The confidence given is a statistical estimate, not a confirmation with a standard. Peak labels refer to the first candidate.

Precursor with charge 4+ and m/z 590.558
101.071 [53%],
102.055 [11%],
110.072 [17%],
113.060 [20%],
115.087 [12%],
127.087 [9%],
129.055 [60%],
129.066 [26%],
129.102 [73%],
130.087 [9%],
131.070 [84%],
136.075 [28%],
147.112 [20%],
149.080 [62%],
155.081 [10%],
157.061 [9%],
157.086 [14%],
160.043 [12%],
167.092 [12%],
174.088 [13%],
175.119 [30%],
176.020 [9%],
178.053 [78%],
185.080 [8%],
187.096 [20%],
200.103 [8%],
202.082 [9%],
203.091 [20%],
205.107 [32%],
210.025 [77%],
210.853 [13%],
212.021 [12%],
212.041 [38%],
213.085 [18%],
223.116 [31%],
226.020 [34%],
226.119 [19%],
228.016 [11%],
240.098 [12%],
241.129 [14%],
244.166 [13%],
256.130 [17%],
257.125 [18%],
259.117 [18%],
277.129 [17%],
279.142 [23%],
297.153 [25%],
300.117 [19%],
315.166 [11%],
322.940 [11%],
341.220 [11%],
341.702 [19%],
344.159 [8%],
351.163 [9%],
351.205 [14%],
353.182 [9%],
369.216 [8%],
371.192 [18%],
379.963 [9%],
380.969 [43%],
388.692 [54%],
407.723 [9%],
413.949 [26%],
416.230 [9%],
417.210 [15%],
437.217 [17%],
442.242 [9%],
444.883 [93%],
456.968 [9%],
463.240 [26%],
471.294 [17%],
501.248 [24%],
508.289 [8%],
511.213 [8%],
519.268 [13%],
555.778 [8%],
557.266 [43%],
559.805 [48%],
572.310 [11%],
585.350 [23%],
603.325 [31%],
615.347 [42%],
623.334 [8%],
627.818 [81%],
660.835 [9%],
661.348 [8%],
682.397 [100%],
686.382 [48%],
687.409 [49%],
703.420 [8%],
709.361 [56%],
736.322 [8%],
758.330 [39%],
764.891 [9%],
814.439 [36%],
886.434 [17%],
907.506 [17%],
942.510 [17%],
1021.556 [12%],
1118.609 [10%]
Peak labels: y6 682.40, y14++ 709.36, immonium Q 101.07, b8 686.38, y11++ 559.81, b7 615.35, b9 814.44, y12++ 603.33, y1 175.12, b10-NH3++ 463.24, y5 585.35, y6++ 341.70, int(PDS) 300.12, int(GAQ) 257.13, b5 471.29, b10 942.51, y8 907.51, int(PGGPQ) 437.22, y10 1021.56, y11 1118.61, y15-NH3++ 764.89, b9++ 407.72, y13++ 660.84, int(PDSPGG) 511.21, int(PPGQK) 508.29, int(SGAQ) 344.16
Rank 1: KSLAASGAQQPDSPGGPQPPGQKR
Conf.: 99%
Mods: none | Molecular formula: C99H163N33O34 | Calculated mass: 2358.2040 Da | Matched intensity: 28% | Bonds covered: 13 of 23 | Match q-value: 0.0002 | From protein: Intracellular hyaluronan-binding protein 4 (Habp4, Q9JKS5) | Residues: 96-119 | Precursor neutral mass: 2358.203 Da | Order not shown by the fragments: K1-A5, S6-G7, P17-Q18, P20-K23

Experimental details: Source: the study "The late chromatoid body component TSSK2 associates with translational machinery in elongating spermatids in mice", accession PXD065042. Material from Mus musculus was analysed. Sample details: strain: C57BL/6; material: testis lysate; treatment: anti-TSSK2 immunoprecipitation; extract: co-immunoprecipitation on Protein G beads. Digested with trypsin. Instrument used: Q Exactive HF. Fragmentation used: HCD.